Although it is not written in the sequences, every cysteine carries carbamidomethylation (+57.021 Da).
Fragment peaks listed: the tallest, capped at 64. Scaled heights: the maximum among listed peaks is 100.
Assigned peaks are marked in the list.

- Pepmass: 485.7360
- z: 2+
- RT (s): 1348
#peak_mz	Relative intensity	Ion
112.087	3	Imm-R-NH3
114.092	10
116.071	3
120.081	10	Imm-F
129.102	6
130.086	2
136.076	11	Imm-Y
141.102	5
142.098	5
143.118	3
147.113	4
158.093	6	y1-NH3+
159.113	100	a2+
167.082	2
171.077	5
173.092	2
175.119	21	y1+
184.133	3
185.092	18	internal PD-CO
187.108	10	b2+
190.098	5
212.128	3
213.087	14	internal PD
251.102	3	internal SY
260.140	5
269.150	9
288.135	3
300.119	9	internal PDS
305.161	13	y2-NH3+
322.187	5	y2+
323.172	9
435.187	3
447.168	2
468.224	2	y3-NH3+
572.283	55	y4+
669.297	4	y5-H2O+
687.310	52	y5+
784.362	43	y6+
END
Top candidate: SVPDSYFR (prob. 0.99)
Molecular formula: C44H63N11O14
Monoisotopic mass: 969.4556 Da
Matched intensity: 81%
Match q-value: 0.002
Source protein: Fibromodulin (FMOD, A0A9L0QXV6)
Neutral mass: 969.457 Da
Order not fixed by the main ion series: S1-V2, S5-Y6

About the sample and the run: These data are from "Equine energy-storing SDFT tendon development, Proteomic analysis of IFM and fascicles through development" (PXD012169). Species of origin: Equus caballus. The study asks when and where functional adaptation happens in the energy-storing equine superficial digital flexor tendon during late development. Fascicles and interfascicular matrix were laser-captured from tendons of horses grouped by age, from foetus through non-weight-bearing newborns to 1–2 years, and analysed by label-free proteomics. Experimental condition: material: superficial digital flexor tendon fascicles. Proteins were proteolysed with trypsin. Instrument: Q Exactive.